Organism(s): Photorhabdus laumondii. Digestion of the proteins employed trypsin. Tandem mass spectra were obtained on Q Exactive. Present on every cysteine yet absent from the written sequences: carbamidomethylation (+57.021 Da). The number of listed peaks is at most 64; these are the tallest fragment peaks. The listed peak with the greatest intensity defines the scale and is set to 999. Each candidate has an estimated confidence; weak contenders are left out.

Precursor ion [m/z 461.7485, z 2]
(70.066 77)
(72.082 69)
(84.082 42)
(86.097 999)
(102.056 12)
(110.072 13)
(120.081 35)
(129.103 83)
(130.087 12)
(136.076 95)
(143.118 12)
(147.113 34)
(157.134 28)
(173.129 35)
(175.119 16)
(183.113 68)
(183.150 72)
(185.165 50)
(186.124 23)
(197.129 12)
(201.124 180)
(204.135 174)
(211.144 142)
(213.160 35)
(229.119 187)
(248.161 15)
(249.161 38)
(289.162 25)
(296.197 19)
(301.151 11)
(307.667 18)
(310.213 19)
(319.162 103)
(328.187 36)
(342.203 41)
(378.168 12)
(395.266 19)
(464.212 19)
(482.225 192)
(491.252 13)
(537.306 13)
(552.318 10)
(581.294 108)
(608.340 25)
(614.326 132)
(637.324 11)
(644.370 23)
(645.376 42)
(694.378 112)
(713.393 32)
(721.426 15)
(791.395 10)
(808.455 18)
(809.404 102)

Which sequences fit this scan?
{"LDLVYDGK": "99%"}

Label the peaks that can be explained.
{"imm. V": 72.082, "imm. K-NH3": 84.082, "imm. L/I": 86.097, "y1-H2O": 129.103, "y1-NH3": 130.087, "imm. Y": 136.076, "y1": 147.113, "internal-LV-CO": 185.165, "y2-H2O": 186.124, "a2": 201.124, "y2": 204.135, "internal-LV": 213.160, "b2": 229.119, "y3-H2O": 301.151, "y3": 319.162, "internal-DLV": 328.187, "b3": 342.203, "internal-VYD": 378.168, "y4-H2O": 464.212, "y4": 482.225, "internal-DLVY": 491.252, "y5": 581.294, "y6": 694.378, "y7-H2O": 791.395, "y7": 809.404}
Probable co-eluting peptide: LSIAYGVAK, 2+, precursor 461.27. Ions: y5 537.306, y6 608.340, y7 721.426, y8 808.455